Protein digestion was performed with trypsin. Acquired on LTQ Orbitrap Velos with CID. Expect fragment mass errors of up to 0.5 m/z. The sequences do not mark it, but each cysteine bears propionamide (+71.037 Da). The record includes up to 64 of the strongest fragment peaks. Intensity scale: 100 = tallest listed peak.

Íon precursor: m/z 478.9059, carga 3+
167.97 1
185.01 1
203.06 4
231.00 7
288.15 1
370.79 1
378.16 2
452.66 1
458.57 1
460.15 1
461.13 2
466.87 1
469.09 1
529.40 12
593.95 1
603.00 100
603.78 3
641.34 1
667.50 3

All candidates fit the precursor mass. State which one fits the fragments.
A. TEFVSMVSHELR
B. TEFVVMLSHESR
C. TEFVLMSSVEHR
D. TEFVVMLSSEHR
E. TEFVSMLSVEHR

Answer: A, TEFVSMVSHELR. Matched b and y ions per candidate: 8 for A, 5 for B, 5 for C, 5 for D and 6 for E.

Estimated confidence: 0.99
Ion assignments: 203.06 = a2; 231.00 = b2; 378.16 = b3; 529.40 = y9²⁺; 603.00 = y10²⁺; 667.50 = y11²⁺